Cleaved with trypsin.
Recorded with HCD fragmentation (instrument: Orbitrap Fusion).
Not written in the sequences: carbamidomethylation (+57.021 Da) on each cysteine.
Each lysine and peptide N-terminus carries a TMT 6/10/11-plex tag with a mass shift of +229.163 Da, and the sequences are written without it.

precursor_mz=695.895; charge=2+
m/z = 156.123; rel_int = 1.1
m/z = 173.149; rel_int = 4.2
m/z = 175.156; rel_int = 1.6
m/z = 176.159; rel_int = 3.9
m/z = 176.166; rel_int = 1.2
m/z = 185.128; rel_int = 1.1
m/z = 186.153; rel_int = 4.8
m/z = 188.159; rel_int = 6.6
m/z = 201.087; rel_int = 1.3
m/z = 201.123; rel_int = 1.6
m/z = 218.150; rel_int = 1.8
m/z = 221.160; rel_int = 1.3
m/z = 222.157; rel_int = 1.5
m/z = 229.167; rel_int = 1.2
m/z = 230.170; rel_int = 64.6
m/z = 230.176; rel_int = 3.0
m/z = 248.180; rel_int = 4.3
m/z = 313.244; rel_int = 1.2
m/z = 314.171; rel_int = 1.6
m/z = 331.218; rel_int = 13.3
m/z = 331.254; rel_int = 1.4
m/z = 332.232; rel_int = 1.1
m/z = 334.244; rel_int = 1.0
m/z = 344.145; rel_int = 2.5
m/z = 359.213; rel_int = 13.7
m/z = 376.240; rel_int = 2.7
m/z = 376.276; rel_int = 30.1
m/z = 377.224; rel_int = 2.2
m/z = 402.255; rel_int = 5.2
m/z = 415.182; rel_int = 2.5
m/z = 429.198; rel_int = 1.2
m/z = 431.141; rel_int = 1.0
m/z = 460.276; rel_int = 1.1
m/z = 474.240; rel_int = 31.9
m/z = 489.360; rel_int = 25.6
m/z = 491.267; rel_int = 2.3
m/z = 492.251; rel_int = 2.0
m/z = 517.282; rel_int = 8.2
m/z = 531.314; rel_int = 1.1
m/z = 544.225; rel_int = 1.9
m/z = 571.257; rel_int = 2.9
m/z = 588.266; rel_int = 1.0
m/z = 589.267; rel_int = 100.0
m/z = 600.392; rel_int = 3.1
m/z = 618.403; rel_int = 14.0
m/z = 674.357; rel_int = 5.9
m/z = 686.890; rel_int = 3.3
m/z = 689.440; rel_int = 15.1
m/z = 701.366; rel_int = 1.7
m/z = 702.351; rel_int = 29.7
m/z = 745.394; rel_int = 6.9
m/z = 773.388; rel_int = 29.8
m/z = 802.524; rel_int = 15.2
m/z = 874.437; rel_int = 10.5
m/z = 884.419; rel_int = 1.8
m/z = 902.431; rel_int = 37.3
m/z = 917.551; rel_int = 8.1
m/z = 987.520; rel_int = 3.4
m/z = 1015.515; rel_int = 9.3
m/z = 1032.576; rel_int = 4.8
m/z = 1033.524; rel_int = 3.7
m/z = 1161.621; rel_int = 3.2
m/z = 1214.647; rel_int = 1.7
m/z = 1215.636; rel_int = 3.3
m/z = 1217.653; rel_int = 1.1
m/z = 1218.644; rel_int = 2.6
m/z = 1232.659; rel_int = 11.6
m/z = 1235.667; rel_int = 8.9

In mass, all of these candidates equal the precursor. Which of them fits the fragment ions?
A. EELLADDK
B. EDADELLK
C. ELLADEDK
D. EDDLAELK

Best fit: D
The b and y ion matches total 4 for A, 8 for B, 4 for C and 14 for D.

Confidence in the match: 0.99
Peak labels:
| m/z | ion |
|---|---|
| 185.128 | internal-LA |
| 201.087 | internal-AE |
| 230.170 | intact tag |
| 314.171 | internal-LAE |
| 331.218 | a1 |
| 344.145 | internal-DDL |
| 359.213 | b1 |
| 376.276 | y1 |
| 415.182 | internal-DDLA |
| 429.198 | internal-DLAE |
| 474.240 | b2 |
| 489.360 | y2 |
| 571.257 | b3-H2O |
| 589.267 | b3 |
| 600.392 | y3-H2O |
| 618.403 | y3 |
| 674.357 | a4 |
| 686.890 | prec-H2O++ |
| 689.440 | y4 |
| 702.351 | b4 |
| 745.394 | a5 |
| 773.388 | b5 |
| 802.524 | y5 |
| 874.437 | a6 |
| 884.419 | b6-H2O |
| 902.431 | b6 |
| 917.551 | y6 |
| 987.520 | a7 |
| 1015.515 | b7 |
| 1032.576 | y7 |